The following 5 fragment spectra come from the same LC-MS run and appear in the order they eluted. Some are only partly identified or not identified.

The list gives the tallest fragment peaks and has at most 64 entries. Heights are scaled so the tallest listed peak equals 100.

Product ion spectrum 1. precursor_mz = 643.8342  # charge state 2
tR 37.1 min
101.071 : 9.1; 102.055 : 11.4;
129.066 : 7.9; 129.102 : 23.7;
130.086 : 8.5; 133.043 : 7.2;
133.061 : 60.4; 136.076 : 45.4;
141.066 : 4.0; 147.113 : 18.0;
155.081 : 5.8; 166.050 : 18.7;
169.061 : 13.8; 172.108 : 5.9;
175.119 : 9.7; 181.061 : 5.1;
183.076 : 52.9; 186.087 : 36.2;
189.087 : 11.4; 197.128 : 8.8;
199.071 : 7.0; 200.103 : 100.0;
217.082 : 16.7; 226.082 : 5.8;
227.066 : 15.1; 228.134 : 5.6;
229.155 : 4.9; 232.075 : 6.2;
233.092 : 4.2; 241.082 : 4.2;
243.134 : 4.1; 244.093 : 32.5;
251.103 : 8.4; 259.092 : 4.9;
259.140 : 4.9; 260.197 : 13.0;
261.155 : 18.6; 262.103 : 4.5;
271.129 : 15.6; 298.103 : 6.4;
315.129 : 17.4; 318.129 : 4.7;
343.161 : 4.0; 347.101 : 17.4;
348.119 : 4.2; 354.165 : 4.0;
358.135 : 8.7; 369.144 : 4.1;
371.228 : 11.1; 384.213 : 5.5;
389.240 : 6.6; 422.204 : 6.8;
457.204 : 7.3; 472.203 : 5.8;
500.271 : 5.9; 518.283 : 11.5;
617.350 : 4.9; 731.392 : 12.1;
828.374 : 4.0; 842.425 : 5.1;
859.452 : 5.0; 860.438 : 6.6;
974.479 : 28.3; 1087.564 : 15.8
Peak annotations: y1 (147.113); y2 (260.197); y3 (389.240); y4 (518.283); y5 (617.350); y6 (731.392); y7 (859.452); y8 (974.479); y9 (1087.564); b2 (200.103); y1-H2O (129.102); y1-NH3 (130.086); y3-H2O (371.228); y4-H2O (500.271); y7-NH3 (842.425); b2-NH3 (183.076); a2 (172.108); internal NVE (343.161); internal N(+0.98)QN (358.135); internal N(+0.98)QNV (457.204); internal NVEE (472.203); immonium Q (101.071); immonium E (102.055)
Matches:
- AQIN(+0.98)QNVEELK: favoured, 80%
- AQINQ(+0.98)NVEELK: outside chance, 20%
The site of the modification is ambiguous.
Protein match: Apolipoprotein A-IV (APOA4, F6RZ27); Taxon: Equus caballus

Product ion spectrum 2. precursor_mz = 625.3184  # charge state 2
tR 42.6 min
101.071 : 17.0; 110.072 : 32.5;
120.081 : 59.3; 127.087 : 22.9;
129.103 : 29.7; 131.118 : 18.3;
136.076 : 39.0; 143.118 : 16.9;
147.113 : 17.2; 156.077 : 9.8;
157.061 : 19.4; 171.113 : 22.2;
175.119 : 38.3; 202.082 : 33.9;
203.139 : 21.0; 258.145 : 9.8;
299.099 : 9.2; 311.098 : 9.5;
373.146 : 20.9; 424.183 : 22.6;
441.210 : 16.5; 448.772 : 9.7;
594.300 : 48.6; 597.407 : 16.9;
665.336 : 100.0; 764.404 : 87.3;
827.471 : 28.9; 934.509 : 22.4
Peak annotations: y1 (175.119); y5 (594.300); y6 (665.336); y7 (764.404); y9 (934.509); b2 (202.082); b4 (373.146); b3-NH3 (299.099); internal GL-CO (143.118); internal GL (171.113); immonium Q (101.071); immonium F (120.081)
Matches:
- SNNGLVAGFQSR: secure, 99%
Formula: C52H84N18O18; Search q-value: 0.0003; Protein match: Dermatopontin (DPT, A0A9L0S6U9); Taxon: Equus caballus; Residues the ladder does not order: S1-N2, G8-S11

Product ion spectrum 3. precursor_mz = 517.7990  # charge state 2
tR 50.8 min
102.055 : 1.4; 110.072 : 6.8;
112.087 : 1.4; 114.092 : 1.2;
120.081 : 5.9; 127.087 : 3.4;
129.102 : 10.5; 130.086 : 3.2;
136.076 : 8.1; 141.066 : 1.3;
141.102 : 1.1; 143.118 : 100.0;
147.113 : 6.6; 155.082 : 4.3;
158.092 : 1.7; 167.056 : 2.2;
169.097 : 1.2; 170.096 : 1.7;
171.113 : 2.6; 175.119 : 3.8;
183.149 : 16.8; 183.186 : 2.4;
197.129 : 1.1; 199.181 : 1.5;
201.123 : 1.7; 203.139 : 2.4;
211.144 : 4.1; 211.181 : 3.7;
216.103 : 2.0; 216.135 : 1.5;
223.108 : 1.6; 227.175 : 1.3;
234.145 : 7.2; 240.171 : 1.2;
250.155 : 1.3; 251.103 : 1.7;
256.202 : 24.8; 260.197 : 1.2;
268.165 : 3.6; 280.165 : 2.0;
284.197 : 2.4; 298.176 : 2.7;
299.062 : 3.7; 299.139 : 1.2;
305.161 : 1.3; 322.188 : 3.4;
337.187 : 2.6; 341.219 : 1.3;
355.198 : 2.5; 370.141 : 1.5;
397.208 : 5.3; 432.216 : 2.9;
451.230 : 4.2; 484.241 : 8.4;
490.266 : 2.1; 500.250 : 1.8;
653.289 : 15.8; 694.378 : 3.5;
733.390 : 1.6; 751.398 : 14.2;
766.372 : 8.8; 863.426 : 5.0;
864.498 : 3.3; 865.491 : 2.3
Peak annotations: y1 (147.113); y2 (234.145); y3 (397.208); y4 (484.241); y6 (694.378); y7 (751.398); b1 (171.113); b2 (284.197); b3 (341.219); y1-H2O (129.102); y1-NH3 (130.086); y2-H2O (216.135); y7-H2O (733.390); a1 (143.118); a2 (256.202); internal GP-CO (127.087); internal GP (155.082); internal PL-CO (183.149); internal LS (201.123); internal PL (211.144); internal SY-CO (223.108); internal SY (251.103); internal LGP (268.165); internal PLS-H2O (280.165); internal PLS (298.176); internal GPLS (355.198); immonium Y (136.076)
Matches:
- (+57.02)-ILGPLSYSK: probable, 90%
Formula: C48H79N11O14; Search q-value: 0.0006; Residues the ladder does not order: P4-L5

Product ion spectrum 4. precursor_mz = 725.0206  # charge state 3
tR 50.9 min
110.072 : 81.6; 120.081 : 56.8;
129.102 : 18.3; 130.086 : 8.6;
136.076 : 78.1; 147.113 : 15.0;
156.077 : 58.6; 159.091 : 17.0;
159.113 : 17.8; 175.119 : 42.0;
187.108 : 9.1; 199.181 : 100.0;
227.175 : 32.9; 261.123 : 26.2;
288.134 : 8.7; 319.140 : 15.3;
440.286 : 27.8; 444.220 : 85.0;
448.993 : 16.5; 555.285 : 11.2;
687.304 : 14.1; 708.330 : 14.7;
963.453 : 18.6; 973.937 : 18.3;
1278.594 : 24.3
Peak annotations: y1 (175.119); y4 (444.220); y6 (687.304); y8 (963.453); y11 (1278.594); y12 2+ (708.330); y17 2+ (973.937); b2 (227.175); a2 (199.181); internal SV-CO (159.113); internal SV (187.108); immonium H (110.072); immonium Y (136.076)
Matches:
- LISVDTEHSDIYLQN(+0.98)GPDR: probable, 90%
Formula: C93H145N25O35; Protein match: Ceruloplasmin (CP, F6PQ46); Taxon: Equus caballus; Residues the ladder does not order: S3-E7, S9-I11, Y12-L13, Q14-N15, G16-D18

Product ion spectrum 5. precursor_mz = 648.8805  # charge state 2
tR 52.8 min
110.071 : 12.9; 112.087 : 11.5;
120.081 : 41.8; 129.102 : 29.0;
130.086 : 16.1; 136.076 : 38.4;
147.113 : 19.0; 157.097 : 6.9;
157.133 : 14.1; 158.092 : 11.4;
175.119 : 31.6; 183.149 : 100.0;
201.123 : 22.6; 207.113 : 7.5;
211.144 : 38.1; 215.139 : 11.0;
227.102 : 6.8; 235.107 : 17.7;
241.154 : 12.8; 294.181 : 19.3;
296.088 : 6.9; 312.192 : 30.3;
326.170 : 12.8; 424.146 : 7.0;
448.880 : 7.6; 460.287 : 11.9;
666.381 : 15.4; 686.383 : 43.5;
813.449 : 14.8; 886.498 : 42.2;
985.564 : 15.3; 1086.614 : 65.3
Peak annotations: y1 (175.119); y4 (460.287); y6 (686.383); y8 (886.498); y9 (985.564); y10 (1086.614); b2 (211.144); b3 (312.192); y1-NH3 (158.092); b3-H2O (294.181); a2 (183.149); internal TV (201.123); internal IT (215.139); internal PE (227.102); internal VPE (326.170); immonium R-NH3 (112.087)
Matches:
- PITVTVPEVVSR: secure, 99%
Formula: C58H101N15O18; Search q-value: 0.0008; Protein match: Clusterin (CLU, Q29482); Taxon: Equus caballus; Residues the ladder does not order: P1-I2, T5-V6, P7-E8, V9-S11

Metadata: organism=Equus caballus. Sample conditions: material: synovial fluid; extract: ProteoMiner depleted. The digesting enzyme was trypsin. The peptides were measured on Q Exactive.